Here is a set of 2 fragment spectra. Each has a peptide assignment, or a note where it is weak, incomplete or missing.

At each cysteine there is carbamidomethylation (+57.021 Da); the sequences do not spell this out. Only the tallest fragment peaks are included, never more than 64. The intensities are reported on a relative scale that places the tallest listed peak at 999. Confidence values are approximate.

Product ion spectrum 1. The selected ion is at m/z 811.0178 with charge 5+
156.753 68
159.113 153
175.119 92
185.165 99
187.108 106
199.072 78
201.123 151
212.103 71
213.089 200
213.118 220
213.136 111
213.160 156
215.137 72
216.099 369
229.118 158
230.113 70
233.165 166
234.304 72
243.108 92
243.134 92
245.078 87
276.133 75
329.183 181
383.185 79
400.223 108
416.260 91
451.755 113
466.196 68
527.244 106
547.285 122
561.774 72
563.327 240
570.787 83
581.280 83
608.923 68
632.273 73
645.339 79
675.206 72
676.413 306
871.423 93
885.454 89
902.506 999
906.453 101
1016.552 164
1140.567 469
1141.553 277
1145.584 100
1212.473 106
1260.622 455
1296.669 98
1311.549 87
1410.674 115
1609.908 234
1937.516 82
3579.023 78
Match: TNIAFLQNVLNNQQFLAGTVDTQFIDENPELFQLR, probability 90%
Matched intensity: 57%
Bonds covered: 12 of 34
Order not shown by the fragments: T1-N2, L6-I25, P29-E30, Q33-L34
Explained peaks: y1 175.119, VL-CO internal 185.165, b2-NH3 199.072, TV internal 201.123, NP internal 212.103, VL internal 213.160, EL-CO internal 215.137, b2 216.099, ID internal 229.118, TQ internal 230.113, QN internal 243.108, EL internal 243.134, DE internal 245.078, QF internal 276.133, b3 329.183, b4-NH3 383.185, b4 400.223, y3 416.260, y7++ 451.755, b5 547.285, y4 563.327, y5 676.413, b8-NH3 885.454, y7 902.506, y8 1016.552, y9 1145.584, y10 1260.622

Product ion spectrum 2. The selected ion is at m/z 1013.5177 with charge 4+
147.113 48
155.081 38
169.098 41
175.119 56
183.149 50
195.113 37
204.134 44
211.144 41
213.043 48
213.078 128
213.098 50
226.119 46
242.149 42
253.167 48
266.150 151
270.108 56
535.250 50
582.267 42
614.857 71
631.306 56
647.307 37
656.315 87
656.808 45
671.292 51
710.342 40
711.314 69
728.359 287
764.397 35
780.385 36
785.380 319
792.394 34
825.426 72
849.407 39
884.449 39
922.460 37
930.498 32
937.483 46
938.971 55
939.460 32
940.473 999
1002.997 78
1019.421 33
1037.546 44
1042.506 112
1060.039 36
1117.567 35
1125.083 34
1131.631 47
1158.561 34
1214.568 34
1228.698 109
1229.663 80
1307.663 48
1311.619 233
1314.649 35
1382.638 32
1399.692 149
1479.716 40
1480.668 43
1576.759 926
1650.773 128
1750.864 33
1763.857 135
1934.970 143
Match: LRPEESLDPPGAM(ox)QELLGALEPLPPAPGDTGVGPPNSEGK via the M+2 peak, probability 60% / LRPEESLDPPGAMQELLGALEP(ox)LPPAPGDTGVGPPNSEGK via the M+2 peak, probability 25%
The fragments leave the site open.
Explained peaks under the best match: y1 147.113, PG internal 155.081, PA internal 169.098, b3-H2O++ 175.119, PL-CO internal 183.149, PP internal 195.113, y2 204.134, PL internal 211.144, PGA internal 226.119, LGA internal 242.149, b2-NH3 253.167, PPA internal 266.150, PGD internal 270.108, PPAPGD internal 535.250, y6 631.306, y14-H2O++ 647.307, y14++ 656.315, PEESLD internal 671.292, y7-H2O 710.342, y7 728.359, y8 785.380, y9 884.449, b8-H2O 922.460, b8 940.473, y11 1042.506, b10-NH3 1117.567, y13 1214.568, y14 1311.619, y16 1479.716, y17 1576.759

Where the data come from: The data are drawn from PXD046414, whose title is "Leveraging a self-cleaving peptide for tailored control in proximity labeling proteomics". Biological source: Homo sapiens. Sample details: material: cells; extract: streptavidin pull-down of biotinylated proteins. Protease: trypsin. Recorded on Q Exactive HF. These are deconvoluted peaks, so an ion of higher charge, the precursor included, can appear at its 1+ m/z.